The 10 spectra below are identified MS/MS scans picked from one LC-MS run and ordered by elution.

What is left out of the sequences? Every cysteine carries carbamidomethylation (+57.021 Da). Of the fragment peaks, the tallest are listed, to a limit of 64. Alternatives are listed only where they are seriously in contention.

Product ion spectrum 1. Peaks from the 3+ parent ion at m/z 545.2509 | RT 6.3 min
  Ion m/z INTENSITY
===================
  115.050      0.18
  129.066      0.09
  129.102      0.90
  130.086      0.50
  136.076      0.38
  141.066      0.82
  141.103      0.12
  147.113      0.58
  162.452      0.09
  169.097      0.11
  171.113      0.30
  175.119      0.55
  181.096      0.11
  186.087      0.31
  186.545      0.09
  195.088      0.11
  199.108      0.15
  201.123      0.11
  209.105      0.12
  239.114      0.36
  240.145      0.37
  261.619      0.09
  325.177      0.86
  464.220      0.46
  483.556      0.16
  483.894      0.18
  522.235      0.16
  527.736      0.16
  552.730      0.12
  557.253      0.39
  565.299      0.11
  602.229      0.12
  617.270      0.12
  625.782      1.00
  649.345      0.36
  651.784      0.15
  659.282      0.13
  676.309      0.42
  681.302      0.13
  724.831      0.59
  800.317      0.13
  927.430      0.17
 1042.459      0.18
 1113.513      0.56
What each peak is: {"y1 +K": 147.113, "y5": 649.345, "y5++": 325.177, "y7 +YD": 927.430, "y7++": 464.220, "y8 +D": 1042.459, "y9 +A": 1113.513, "y9++": 557.253, "y10++ +H": 625.782, "y11++ +T": 676.309, "y12++ +P": 724.831, "y12+++": 483.556, "b2 +GG": 115.050, "b3 +A": 186.087, "y1-H2O": 129.102, "y1-NH3": 130.086, "y10-NH3++": 617.270, "internal GA": 129.066, "internal AP-CO": 141.103, "internal AP": 169.097, "internal PT-CO": 171.113, "internal PT-H2O": 181.096, "internal PT": 199.108, "internal HA": 209.105, "internal TH": 239.114, "imm Y": 136.076, "y12+++ isotope": 483.894}
Candidate peptides:
1. GGAPTHADYDCRSVK: confident, 99%

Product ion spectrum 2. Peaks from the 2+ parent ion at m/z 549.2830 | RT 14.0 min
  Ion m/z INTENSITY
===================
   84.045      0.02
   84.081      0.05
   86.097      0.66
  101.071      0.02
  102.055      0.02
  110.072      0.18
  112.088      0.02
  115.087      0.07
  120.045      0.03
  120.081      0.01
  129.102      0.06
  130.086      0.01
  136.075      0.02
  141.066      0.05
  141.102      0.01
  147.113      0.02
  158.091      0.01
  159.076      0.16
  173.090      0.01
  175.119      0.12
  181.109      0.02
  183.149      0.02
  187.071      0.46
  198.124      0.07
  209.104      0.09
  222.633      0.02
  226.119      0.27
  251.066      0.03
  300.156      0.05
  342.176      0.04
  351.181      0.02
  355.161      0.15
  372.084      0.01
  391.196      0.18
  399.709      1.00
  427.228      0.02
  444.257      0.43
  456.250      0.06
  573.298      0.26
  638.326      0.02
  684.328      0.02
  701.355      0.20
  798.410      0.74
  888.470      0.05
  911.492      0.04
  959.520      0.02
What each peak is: {"y1 +R": 175.119, "y7": 701.355, "y7++": 351.181, "y8 +P": 798.410, "y8++": 399.709, "y9 +L": 911.492, "y9++": 456.250, "b2 +GE": 187.071, "b3 +L": 300.156, "y1-NH3": 158.091, "y7-NH3": 684.328, "y7-H2O++": 342.176, "y8-NH3++": 391.196, "a2": 159.076, "imm E-H2O": 84.045, "imm L/I": 86.097, "imm E": 102.055, "imm R-NH3": 112.088}
Candidate peptides:
1. GELPPGVSEGR: probable, 90%

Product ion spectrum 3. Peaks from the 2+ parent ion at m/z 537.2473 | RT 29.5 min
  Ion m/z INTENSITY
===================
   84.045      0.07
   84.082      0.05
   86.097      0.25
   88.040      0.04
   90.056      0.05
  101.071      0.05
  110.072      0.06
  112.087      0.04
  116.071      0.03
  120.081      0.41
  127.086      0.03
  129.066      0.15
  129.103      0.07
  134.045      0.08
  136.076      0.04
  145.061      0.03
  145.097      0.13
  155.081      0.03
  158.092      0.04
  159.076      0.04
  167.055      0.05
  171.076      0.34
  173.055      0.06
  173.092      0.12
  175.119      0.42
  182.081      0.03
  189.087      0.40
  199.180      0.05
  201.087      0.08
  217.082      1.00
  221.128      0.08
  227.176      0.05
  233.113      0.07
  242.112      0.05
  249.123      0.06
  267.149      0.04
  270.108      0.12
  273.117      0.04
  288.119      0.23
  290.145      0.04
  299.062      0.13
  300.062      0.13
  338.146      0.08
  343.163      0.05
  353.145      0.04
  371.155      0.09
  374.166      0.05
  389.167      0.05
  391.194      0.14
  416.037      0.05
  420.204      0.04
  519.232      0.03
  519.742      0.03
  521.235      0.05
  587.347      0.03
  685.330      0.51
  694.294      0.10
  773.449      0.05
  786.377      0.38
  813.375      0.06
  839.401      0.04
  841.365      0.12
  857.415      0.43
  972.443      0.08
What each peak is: {"y1 +R": 175.119, "y2 +D": 290.145, "y3 +T": 391.194, "y5 +FF": 685.330, "y6 +T": 786.377, "y7 +A": 857.415, "y8 +D": 972.443, "b2 +TD": 217.082, "b3 +A": 288.119, "b4 +T": 389.167, "y1-NH3": 158.092, "y2-NH3": 273.117, "y3-NH3": 374.166, "y4-NH3": 521.235, "y7-H2O": 839.401, "y7-H2O++": 420.204, "b3-H2O": 270.108, "b4-H2O": 371.155, "a2": 189.087, "internal AT-CO": 145.097, "internal AT-H2O": 155.081, "internal AT": 173.092, "internal TF-CO": 221.128, "internal TF": 249.123, "imm D": 88.040, "imm R-NH3": 112.087, "imm F": 120.081}
Candidate peptides:
1. TDATFFTDR: confident, 99%

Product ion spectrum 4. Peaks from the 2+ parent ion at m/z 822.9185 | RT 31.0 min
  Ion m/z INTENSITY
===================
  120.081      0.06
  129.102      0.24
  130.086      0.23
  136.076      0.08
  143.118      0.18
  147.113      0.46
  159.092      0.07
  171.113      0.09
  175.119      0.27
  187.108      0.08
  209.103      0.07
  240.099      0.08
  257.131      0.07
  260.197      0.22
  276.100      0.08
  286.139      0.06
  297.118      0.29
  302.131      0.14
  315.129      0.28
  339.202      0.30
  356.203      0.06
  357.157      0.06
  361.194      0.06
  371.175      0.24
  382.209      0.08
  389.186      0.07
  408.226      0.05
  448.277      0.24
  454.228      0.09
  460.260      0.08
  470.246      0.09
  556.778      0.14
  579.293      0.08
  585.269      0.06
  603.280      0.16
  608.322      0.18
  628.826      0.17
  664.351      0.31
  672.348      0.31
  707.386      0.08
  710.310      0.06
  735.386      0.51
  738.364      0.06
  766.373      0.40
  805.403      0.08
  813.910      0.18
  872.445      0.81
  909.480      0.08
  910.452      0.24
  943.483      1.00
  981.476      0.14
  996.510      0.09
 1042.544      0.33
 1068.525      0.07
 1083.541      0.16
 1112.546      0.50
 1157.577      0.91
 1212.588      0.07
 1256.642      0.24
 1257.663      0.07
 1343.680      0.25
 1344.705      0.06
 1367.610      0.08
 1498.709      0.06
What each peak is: {"y1 +K": 147.113, "y2 +L": 260.197, "y4 +ST": 448.277, "y6 +SE": 664.351, "y7 +A": 735.386, "y8 +H": 872.445, "y9 +A": 943.483, "y10 +V": 1042.544, "y11 +D": 1157.577, "y11++": 579.293, "y12 +V": 1256.642, "y12++": 628.826, "y13 +S": 1343.680, "y13++": 672.348, "y15++ +GM": 766.373, "b2 +LG": 171.113, "b4 +MS": 389.186, "b6 +VD": 603.280, "b9 +VAH": 910.452, "b10 +A": 981.476, "b11 +S": 1068.525, "b15": 1498.709, "y1-H2O": 129.102, "y1-NH3": 130.086, "b4-H2O": 371.175, "b5-H2O": 470.246, "b6-H2O": 585.269, "b14-H2O": 1367.610, "a2": 143.118, "p-H2O++": 813.910, "internal SV": 187.108, "internal AH": 209.103, "internal GMS": 276.100, "internal DVA": 286.139}
Candidate peptides:
1. LGMSVDVAHASESTLK: confident, 99%

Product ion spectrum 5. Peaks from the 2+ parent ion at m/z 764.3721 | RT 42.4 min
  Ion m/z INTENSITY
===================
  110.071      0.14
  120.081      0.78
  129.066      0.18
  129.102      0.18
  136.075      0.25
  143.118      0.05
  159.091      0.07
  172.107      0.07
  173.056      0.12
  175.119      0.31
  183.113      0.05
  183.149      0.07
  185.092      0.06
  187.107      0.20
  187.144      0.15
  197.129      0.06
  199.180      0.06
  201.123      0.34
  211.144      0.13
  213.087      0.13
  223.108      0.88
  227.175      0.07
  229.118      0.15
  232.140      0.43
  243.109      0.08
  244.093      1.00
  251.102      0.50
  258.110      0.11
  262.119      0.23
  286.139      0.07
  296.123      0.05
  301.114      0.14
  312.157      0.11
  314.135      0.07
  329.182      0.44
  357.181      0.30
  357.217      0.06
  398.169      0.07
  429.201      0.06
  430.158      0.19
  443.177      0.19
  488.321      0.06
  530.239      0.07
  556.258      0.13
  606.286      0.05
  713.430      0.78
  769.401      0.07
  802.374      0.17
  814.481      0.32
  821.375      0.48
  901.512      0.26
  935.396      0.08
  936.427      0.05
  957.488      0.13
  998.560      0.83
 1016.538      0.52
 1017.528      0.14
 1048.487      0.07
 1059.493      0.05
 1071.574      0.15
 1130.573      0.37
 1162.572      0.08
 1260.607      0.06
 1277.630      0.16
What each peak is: {"y1 +R": 175.119, "y4 +SLL": 488.321, "y7 +PGA": 713.430, "y7++": 357.217, "y8 +T": 814.481, "y9 +S": 901.512, "y10 +D": 1016.538, "y11 +N": 1130.573, "y12 +F": 1277.630, "b2 +SY": 251.102, "b3 +F": 398.169, "y12-NH3": 1260.607, "a2": 223.108, "internal STP": 286.139, "internal GASL": 329.182, "imm F": 120.081, "imm Y": 136.075}
Candidate peptides:
1. SYFNDSTPGASLLR: confident, 99%

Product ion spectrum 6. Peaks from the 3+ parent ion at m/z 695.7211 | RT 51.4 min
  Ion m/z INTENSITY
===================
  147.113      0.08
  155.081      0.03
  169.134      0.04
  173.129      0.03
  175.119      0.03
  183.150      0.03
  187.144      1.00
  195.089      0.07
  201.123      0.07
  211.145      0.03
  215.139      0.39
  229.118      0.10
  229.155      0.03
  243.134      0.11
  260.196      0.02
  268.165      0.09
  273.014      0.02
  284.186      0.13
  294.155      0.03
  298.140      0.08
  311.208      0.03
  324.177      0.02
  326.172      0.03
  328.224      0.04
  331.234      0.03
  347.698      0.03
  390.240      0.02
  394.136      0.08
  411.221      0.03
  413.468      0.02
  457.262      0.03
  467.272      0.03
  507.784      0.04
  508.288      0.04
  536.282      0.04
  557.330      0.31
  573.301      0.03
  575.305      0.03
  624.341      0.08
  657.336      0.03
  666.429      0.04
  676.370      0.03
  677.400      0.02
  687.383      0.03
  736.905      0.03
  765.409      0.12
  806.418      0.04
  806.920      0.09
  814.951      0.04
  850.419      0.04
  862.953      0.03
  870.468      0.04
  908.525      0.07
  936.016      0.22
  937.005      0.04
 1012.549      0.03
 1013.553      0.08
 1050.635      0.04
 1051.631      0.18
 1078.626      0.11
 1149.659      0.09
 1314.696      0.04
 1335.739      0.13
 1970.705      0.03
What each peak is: {"y1 +K": 147.113, "y2 +L": 260.196, "y3 +A": 331.234, "y5 +PE": 557.330, "y6++ +H": 347.698, "y8 +TL": 908.525, "y10 +GL": 1078.626, "y11 +A": 1149.659, "y12 +W": 1335.739, "y13++ +H": 736.905, "y14++ +G": 765.409, "y15++ +V": 814.951, "y17++ +LE": 936.016, "y17+++": 624.341, "b2 +TI": 215.139, "b3 +L": 328.224, "b4 +E": 457.262, "y6-H2O": 676.370, "y16-H2O++": 870.468, "b13-H2O++": 687.383, "a2": 187.144, "internal GH": 195.089, "internal EV-CO": 201.123, "internal EV": 229.118, "internal LE": 243.134, "internal VGH": 294.155, "internal PEA": 298.140, "internal PEAL": 411.221}
Candidate peptides:
1. TILEVGHWAGLTLHPEALK: confident, 99%

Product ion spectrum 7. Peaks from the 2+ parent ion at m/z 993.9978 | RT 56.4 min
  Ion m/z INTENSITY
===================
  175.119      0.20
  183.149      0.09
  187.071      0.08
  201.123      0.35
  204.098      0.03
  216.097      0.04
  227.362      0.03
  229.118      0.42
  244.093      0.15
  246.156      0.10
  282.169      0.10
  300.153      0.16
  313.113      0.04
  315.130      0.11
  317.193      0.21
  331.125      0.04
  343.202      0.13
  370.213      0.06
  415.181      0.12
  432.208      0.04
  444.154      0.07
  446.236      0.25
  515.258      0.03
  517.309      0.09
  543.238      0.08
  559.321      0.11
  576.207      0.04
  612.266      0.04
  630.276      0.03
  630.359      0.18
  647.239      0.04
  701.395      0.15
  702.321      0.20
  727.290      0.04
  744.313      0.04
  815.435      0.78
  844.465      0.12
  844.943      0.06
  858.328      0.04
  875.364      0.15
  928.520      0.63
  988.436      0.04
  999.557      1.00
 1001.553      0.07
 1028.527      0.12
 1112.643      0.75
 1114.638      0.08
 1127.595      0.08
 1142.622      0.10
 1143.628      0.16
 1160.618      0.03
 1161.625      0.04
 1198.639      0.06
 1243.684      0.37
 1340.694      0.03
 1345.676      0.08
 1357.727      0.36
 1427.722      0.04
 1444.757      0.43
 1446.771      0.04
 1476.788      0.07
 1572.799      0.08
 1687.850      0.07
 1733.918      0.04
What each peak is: {"y1 +R": 175.119, "y2 +A": 246.156, "y3 +A": 317.193, "y4 +E": 446.236, "y5 +I": 559.321, "y6 +A": 630.359, "y7 +A": 701.395, "y8 +N": 815.435, "y9 +I": 928.520, "y10 +A": 999.557, "y11 +L": 1112.643, "y12 +M": 1243.684, "y13 +N": 1357.727, "y14 +S": 1444.757, "y16 +DQ": 1687.850, "b2 +DL": 229.118, "b3 +A": 300.153, "b4 +D": 415.181, "b5 +Q": 543.238, "b6 +S": 630.276, "b7 +N": 744.313, "b8 +M": 875.364, "b9 +L": 988.436, "y13-NH3": 1340.694, "y14-NH3": 1427.722, "b6-H2O": 612.266, "b7-NH3": 727.290, "b8-NH3": 858.328, "a2": 201.123, "internal AD": 187.071, "internal QS": 216.097, "internal DQ": 244.093, "internal DQS-H2O": 313.113, "internal ADQ": 315.130, "internal DQS": 331.125}
Candidate peptides:
1. DLADQSNMLAINAAIEAAR: confident, 99%
Likely interfering peptide: WTQVSGPNATISGADQAVAVVNLPDLDDK/3 at m/z 994.50, with b4 515.258, y9 1028.527, y10 1127.595, y11 1198.639

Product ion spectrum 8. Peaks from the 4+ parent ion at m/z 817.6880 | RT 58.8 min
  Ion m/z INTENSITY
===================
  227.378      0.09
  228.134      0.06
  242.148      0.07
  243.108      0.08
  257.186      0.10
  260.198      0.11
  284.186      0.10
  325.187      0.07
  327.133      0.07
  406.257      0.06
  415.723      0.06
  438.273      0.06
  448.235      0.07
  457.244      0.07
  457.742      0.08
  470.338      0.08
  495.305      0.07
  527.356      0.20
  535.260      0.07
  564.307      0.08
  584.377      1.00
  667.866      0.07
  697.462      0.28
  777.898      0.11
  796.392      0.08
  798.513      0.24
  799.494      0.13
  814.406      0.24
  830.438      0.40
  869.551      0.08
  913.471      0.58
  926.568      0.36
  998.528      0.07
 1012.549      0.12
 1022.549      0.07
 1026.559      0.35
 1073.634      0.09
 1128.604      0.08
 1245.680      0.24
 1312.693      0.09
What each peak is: {"y2 +LK": 260.198, "y4 +PI": 470.338, "y5 +G": 527.356, "y6 +G": 584.377, "y7 +L": 697.462, "y8 +T": 798.513, "y9 +A": 869.551, "y10 +G": 926.568, "y11 +F": 1073.634, "y13 +GD": 1245.680, "b2 +QI": 242.148, "b7": 814.406, "b8 +V": 913.471, "b8++": 457.244, "b9 +I": 1026.559, "b10++ +T": 564.307, "b12 +GQ": 1312.693, "b14++ +NQ": 777.898, "b7-H2O": 796.392, "b8-H2O++": 448.235, "internal NL": 228.134, "internal QN": 243.108, "internal LGGP": 325.187, "b8++ isotope": 457.742}
Candidate peptides:
1. QIREEGTVITGQNQLQNLGDFGATLGGPILK: confident, 98%

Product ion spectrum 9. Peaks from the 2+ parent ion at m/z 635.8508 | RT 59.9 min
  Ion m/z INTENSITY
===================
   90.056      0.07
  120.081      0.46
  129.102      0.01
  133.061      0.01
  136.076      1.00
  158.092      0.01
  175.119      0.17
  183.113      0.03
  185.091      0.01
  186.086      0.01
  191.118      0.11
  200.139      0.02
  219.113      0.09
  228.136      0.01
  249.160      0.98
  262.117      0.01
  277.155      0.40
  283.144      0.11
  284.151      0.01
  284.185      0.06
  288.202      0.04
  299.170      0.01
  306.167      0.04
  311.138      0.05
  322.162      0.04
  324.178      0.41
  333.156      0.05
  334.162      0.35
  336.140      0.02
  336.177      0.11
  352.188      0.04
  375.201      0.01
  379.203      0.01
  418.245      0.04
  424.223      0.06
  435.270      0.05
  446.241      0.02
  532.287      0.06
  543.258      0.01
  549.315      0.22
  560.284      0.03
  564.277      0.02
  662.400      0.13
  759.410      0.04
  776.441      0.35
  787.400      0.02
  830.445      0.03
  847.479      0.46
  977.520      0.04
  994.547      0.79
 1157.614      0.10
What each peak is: {"y1 +R": 175.119, "y2 +L": 288.202, "y3 +F": 435.270, "y4 +N": 549.315, "y5 +I": 662.400, "y6 +N": 776.441, "y7 +A": 847.479, "y8 +F": 994.547, "y9 +Y": 1157.614, "b2 +LY": 277.155, "b3 +F": 424.223, "y1-NH3": 158.092, "y3-NH3": 418.245, "y4-NH3": 532.287, "y6-NH3": 759.410, "y7-NH3": 830.445, "y8-NH3": 977.520, "a2": 249.160, "internal AN": 186.086, "internal FA-CO": 191.118, "internal NI-CO": 200.139, "internal FA": 219.113, "internal NI": 228.136, "internal NF": 262.117, "internal YF-CO": 283.144, "internal ANI": 299.170, "internal YF": 311.138, "internal FAN": 333.156, "internal INF": 375.201, "internal FANI": 446.241, "imm F": 120.081, "imm Y": 136.076}
Candidate peptides:
1. LYFANINFLR: confident, 99%

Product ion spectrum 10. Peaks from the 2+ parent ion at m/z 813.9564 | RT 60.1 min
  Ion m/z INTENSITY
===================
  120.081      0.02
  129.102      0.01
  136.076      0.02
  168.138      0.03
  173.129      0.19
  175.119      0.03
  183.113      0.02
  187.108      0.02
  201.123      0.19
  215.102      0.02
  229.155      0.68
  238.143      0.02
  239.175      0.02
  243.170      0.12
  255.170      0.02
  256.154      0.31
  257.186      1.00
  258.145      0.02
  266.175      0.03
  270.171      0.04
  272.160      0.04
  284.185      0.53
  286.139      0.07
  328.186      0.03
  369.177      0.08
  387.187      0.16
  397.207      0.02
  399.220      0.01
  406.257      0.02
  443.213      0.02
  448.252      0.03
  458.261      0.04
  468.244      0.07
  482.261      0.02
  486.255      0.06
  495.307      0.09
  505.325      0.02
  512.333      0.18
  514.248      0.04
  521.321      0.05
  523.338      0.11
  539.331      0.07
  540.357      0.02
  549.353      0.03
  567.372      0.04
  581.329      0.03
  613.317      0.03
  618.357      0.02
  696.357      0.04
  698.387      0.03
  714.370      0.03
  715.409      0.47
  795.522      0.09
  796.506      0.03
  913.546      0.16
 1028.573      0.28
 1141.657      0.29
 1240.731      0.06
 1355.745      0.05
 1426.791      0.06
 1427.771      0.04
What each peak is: {"y1 +R": 175.119, "y4 +SVS": 448.252, "y6 +GL": 618.357, "y7 +P": 715.409, "y9 +VV": 913.546, "y10 +D": 1028.573, "y11 +L": 1141.657, "y12 +V": 1240.731, "y13 +D": 1355.745, "y14 +A": 1426.791, "b2 +TV": 201.123, "b3 +A": 272.160, "b4 +D": 387.187, "b5 +V": 486.255, "b7 +LD": 714.370, "y7-NH3": 698.387, "b2-H2O": 183.113, "b4-H2O": 369.177, "b5-H2O": 468.244, "b6-H2O": 581.329, "b7-H2O": 696.357, "a2": 173.129, "a5": 458.261, "internal GLS": 258.145, "internal VAD": 286.139, "internal DVL": 328.186, "internal ADVL": 399.220, "internal DVLD": 443.213}
Candidate peptides:
1. TVADVLDVVPGLSVSR: confident, 99%

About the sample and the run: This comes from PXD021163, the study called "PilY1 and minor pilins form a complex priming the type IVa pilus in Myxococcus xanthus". Biological source: Myxococcus xanthus DK 1622. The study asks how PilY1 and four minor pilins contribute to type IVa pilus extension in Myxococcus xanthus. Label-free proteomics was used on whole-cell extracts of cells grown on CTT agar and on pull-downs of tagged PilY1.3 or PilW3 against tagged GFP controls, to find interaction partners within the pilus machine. Sample details: strain: DK1622 derivative. enzyme=trypsin. The experiment used Q Exactive as its mass spectrometer.